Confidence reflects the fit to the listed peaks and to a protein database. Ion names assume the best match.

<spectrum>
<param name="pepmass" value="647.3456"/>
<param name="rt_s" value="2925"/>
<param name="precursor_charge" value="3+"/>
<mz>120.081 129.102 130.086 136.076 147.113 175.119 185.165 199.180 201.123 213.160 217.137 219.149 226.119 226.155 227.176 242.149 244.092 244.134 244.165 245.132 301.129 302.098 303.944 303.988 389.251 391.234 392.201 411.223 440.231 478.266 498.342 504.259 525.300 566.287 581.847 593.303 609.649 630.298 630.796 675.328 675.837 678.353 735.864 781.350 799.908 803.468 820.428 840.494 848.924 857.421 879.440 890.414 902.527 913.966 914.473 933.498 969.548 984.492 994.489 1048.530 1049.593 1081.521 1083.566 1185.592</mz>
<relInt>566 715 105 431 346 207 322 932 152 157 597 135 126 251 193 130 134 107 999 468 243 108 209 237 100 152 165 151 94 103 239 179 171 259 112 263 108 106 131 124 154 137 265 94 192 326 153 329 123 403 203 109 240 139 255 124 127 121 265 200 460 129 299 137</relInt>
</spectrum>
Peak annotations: 120.081: immonium F, 129.102: y1-H2O, 130.086: y1-NH3, 147.113: y1, 199.180: a2, 226.155: y2-H2O, 227.176: b2, 244.165: y2, 391.234: y3, 478.266: y4, 504.259: b9++, 593.303: y10++, 609.649: y16+++, 675.328: b12++, 678.353: y12++, 735.864: y13++, 799.908: y14++, 820.428: y7, 848.924: b15++, 857.421: y15++, 913.966: y16++, 914.473: y16++ isotope, 933.498: y8, 1048.530: y9, 1185.592: y10
Hits:
1) IIDKN(+0.98)GIHDLDNISFPK (0.98)
PTMs: deamidation on N5; Chemical formula: C87H138N22O28; Mass error: +5.1 ppm; Matched intensity: 47%; Cleavages seen: 14 of 16; Protein match: Proteasome subunit beta type-2 (PSMB2, P49721); Taxon: Homo sapiens

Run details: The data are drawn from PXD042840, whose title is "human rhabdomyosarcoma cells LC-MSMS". Organism of origin: Homo sapiens. Recorded for this sample: run type: blank. Proteins were cut into peptides with trypsin. Fragment spectra were generated by HCD and measured on Q Exactive HF.